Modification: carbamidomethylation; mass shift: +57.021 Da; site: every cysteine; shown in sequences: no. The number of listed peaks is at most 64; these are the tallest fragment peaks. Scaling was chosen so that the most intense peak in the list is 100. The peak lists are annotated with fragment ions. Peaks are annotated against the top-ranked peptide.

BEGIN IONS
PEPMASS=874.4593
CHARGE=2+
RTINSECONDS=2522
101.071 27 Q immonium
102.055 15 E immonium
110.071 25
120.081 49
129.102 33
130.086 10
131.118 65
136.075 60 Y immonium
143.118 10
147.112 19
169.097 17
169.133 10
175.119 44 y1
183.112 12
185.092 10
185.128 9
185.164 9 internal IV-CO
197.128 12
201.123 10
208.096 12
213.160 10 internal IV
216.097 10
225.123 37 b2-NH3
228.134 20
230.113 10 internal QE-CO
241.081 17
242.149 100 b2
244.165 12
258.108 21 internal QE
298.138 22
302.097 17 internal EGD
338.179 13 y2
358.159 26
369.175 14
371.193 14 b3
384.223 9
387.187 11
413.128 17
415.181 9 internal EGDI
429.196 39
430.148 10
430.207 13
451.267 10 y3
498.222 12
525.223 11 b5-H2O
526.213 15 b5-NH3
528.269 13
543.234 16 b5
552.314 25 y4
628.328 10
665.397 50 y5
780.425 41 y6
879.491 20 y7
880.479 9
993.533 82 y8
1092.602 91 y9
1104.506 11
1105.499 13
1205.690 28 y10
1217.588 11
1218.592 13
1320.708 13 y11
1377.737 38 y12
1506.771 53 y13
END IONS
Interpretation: LQEGDIVNVDITLYR
Confidence: high
Modifications: none
Matched intensity: 59%
Protein: Methionine aminopeptidase 1 (METAP1, P53582)
Location: 211-225
Neutral mass: 1746.904 Da
Order taken from the database: L1-Q2

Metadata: The sample under study is from Homo sapiens. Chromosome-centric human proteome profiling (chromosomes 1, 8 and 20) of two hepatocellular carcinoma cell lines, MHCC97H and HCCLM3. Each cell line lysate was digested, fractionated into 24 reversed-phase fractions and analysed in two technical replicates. Recorded for this sample: run type: fraction series; strain: MHCC97H; material: cells; health: hepatocellular carcinoma; method: Q Exactive, data-dependent LC-MS/MS. Ion dissociation was performed by HCD.